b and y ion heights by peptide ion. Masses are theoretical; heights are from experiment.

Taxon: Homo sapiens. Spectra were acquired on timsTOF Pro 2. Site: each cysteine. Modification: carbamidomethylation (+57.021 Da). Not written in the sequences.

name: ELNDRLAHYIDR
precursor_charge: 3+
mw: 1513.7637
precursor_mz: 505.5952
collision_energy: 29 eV
Mz: [352.180, 387.698, 403.230, 522.291, 566.293, 628.305, 636.826, 703.352, 774.389, 812.426, 887.473]
abundance: [54, 76, 34, 100, 35, 77, 51, 14, 32, 25, 16]
assignment: ["y5²⁺", "y6²⁺", "y3", "y8²⁺", "y4", "b5", "y10²⁺", "y5", "y6", "b7", "y7"]

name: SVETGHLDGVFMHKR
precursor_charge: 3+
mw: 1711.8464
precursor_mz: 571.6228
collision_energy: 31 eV
Mz: [286.160, 303.214, 316.150, 359.694, 409.229, 437.739, 440.273, 474.219, 495.253, 551.795, 571.313, 571.777, 611.278, 620.324, 648.835, 699.359, 718.382, 724.362, 763.880, 817.450, 839.389, 874.472, 896.411, 989.499, 995.479, 1102.583, 1142.548, 1296.663]
abundance: [28, 50, 20, 61, 21, 52, 88, 22, 56, 10, 80, 10, 41, 23, 40, 48, 53, 33, 22, 22, 34, 100, 30, 49, 23, 21, 23, 46]
assignment: ["y4²⁺", "y2", "b3", "y5²⁺", "y6²⁺", "y7²⁺", "y3", "b5", "y8²⁺", "y9²⁺", "y4", "b11²⁺", "b6", "y10²⁺", "y11²⁺", "y12²⁺", "y5", "b7", "y13²⁺", "y6", "b8", "y7", "b9", "y8", "b10", "y9", "b11", "y11"]

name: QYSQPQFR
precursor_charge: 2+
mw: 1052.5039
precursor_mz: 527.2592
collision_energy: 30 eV
Mz: [292.129, 322.187, 379.161, 450.246, 547.299, 675.357, 762.389, 925.453]
abundance: [3, 2, 13, 11, 100, 13, 68, 11]
assignment: ["b2", "y2", "b3", "y3", "y4", "y5", "y6", "y7"]

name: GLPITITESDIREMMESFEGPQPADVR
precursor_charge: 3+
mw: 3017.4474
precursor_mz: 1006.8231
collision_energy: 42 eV
Mz: [482.297, 557.304, 558.278, 666.315, 696.429, 782.416, 825.472, 839.437, 968.480, 1097.499, 1115.548, 1212.544, 1269.086, 1296.716, 1319.610, 1376.152, 1424.678]
abundance: [100, 70, 40, 30, 47, 53, 35, 32, 29, 75, 13, 69, 16, 71, 90, 31, 13]
assignment: ["b5", "y5", "y10²⁺", "y12²⁺", "b7", "y7", "b8", "y8", "y9", "y19²⁺", "y10", "y21²⁺", "y22²⁺", "b12", "y23²⁺", "y24²⁺", "y25²⁺"]

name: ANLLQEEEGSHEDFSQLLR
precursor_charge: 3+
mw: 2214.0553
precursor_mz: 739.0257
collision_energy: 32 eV
Mz: [288.203, 299.171, 412.255, 540.314, 572.791, 616.307, 616.378, 644.818, 669.302, 669.357, 709.339, 763.446, 773.860, 798.399, 838.382, 878.473, 902.411, 958.953, 1007.516, 1015.495, 1020.979, 1072.516, 1144.575, 1231.607, 1288.628]
abundance: [17, 39, 16, 5, 21, 17, 30, 18, 11, 18, 9, 15, 34, 4, 41, 21, 50, 100, 9, 10, 25, 4, 9, 9, 18]
assignment: ["y2", "b3", "b4", "b5", "y9²⁺", "y10²⁺", "y5", "y11²⁺", "b12²⁺", "b6", "y12²⁺", "y6", "y13²⁺", "b7", "y14²⁺", "y7", "y15²⁺", "y16²⁺", "y8", "y17²⁺", "b18²⁺", "y18²⁺", "y9", "y10", "y11"]

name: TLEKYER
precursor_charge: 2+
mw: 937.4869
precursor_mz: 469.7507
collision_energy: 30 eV
Mz: [304.162, 467.225, 472.277, 595.320, 635.340, 724.362, 837.446]
abundance: [38, 56, 10, 90, 19, 100, 34]
assignment: ["y2", "y3", "b4", "y4", "b5", "y5", "y6"]

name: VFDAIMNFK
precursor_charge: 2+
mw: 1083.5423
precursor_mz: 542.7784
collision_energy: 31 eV
Mz: [247.144, 294.181, 362.171, 408.224, 539.265, 652.349, 723.386, 838.413, 985.481]
abundance: [79, 77, 98, 86, 61, 41, 84, 100, 62]
assignment: ["b2", "y2", "b3", "y3", "y4", "y5", "y6", "y7", "y8"]

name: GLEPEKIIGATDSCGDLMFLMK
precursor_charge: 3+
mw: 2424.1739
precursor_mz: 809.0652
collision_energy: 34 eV
Mz: [278.153, 300.155, 391.237, 504.790, 526.251, 538.306, 555.314, 557.758, 612.827, 654.346, 656.343, 658.788, 669.346, 736.359, 744.830, 764.869, 767.430, 782.430, 822.383, 880.514, 897.457, 937.535, 944.445, 954.479, 1008.572, 1017.979, 1063.520, 1109.620, 1114.509, 1128.042, 1201.541, 1224.647, 1311.679, 1316.568, 1417.616, 1488.653, 1545.675, 1658.759]
abundance: [25, 58, 60, 23, 26, 45, 9, 100, 20, 19, 36, 8, 45, 40, 33, 39, 66, 39, 29, 10, 20, 30, 9, 68, 46, 36, 19, 8, 35, 8, 36, 40, 56, 31, 21, 37, 20, 18]
assignment: ["y2", "b3", "y3", "b10²⁺", "b5", "y4", "b11²⁺", "y9²⁺", "b12²⁺", "b6", "b13²⁺", "y11²⁺", "y5", "b14²⁺", "y13²⁺", "b15²⁺", "b7", "y6", "b16²⁺", "b8", "y7", "b9", "b18²⁺", "y8", "b10", "b19²⁺", "y19²⁺", "b11", "y9", "y20²⁺", "y10", "b12", "b13", "y11", "y12", "y13", "y14", "y15"]

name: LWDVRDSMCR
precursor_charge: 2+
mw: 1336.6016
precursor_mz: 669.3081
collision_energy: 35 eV
Mz: [300.171, 415.198, 514.266, 553.222, 668.249, 670.367, 785.394, 824.350, 872.426, 1003.467]
abundance: [36, 20, 17, 41, 15, 17, 44, 74, 100, 58]
assignment: ["b2", "b3", "b4", "y4", "y5", "b5", "b6", "y6", "b7", "b8"]

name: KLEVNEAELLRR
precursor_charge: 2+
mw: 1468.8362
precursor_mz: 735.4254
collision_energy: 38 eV
Mz: [371.229, 444.304, 557.388, 686.431, 713.383, 757.468, 1000.553, 1228.664, 1295.732]
abundance: [46, 91, 72, 52, 96, 50, 22, 22, 100]
assignment: ["b3", "y3", "y4", "y5", "b6", "y6", "y8", "y10", "b11"]